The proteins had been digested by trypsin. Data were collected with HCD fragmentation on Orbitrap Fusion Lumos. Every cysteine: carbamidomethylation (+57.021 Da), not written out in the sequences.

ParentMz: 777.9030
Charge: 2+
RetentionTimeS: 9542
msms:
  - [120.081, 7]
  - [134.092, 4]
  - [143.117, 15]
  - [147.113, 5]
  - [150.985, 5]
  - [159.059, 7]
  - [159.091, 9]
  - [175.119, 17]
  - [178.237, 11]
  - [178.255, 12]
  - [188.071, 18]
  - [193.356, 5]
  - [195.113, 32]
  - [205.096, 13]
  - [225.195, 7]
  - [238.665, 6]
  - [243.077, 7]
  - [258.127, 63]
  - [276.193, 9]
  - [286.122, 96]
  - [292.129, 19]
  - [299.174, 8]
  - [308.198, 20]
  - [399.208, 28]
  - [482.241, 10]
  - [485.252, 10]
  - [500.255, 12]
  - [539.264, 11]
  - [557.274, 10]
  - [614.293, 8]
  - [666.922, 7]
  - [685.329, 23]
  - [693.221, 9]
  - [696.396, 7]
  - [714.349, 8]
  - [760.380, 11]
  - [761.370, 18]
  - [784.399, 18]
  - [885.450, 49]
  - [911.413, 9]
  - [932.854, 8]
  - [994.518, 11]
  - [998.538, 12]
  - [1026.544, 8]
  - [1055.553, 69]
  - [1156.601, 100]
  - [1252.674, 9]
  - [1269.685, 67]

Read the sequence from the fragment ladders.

With a charge of 2+, the precursor at m/z 777.9030 amounts to 1553.791 Da as a neutral molecule.

y-ion series, C-terminus onward, starting at 19.018 (water plus a proton):
y1 175.119: +156.101 = R
y3 485.252: +310.133 = possibly F + Y (order not shown)
y4 614.293: +129.041 = E
y5 685.329: +71.036 = A
y6 784.399: +99.070 = V
y7 885.450: +101.051 = T
y8 998.538: +113.088 = L/I
y9 1055.553: +57.015 = G
y10 1156.601: +101.048 = T
y11 1269.685: +113.084 = L/I
End of the y ladder to MH+: 285.11 = an open gap

b ions in order from the N-terminus, measured from a proton (1.007):
b? 286.122: +285.115 = an open gap
b? 399.208: +113.086 = L/I
b? 500.255: +101.047 = T
b? 557.274: +57.019 = G

From these steps alone: <gap 285.115>LTGLTVAE<gap 310.133>R. L is written for L/I.

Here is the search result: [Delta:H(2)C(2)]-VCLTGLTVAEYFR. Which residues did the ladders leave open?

[Delta:H(2)C(2)]-VC[Carbamidomethyl] accounts for the 285.115 gap (calc. 285.115).
YF accounts for the 310.133 gap (calc. 310.132).
Peptide mass: 1553.791 Da (calculated).

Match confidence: 0.85
Peak identities: y10 = 1156.601, b2 = 286.122, y9 = 1055.553, y11 = 1269.685, a2 = 258.127, y7 = 885.450, b3 = 399.208, y5 = 685.329, y6 = 784.399, y1 = 175.119, b4 = 500.255, y8 = 998.538, b5-H2O = 539.264, b5 = 557.274, b4-H2O = 482.241, y3 = 485.252, y11-NH3 = 1252.674, y4 = 614.293, imm F = 120.081